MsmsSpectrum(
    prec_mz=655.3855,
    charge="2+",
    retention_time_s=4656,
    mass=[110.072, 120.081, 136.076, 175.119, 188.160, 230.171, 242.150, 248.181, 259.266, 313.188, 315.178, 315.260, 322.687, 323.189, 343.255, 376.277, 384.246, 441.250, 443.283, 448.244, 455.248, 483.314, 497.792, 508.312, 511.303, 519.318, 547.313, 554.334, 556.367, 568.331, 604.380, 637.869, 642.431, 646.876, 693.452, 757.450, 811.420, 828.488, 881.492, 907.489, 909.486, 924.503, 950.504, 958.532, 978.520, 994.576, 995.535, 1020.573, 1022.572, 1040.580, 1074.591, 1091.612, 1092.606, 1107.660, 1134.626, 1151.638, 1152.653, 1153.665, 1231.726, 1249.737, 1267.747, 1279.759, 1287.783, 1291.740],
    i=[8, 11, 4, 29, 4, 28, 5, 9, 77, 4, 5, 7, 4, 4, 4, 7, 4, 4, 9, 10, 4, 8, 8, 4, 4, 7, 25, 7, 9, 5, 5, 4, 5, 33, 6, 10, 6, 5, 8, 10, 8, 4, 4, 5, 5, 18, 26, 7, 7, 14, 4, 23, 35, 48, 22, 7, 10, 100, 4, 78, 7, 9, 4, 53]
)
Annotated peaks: y1 175.119 | y6 642.431 | b1 343.255 | b7 909.486 | b8 1022.572 | a1 315.260 | a7 881.492 | a8 994.576 | prec-NH3++ 646.876 | cleaved tag 230.171
Suggested sequence: [+229.1629]-LSSEVAAILR and a sodium ion in place of a proton (+21.982 Da), position not fixed by the fragments
Probability correct: 40%
Measured neutral mass: 1308.756 Da

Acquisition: The analysed material came from Bacillus subtilis PY79. Experimental condition: strain: PY79; material: mature spores; extract: high pH reversed-phase peptide fraction; fraction: 5. Proteolysis: trypsin. Instrument = Orbitrap Fusion.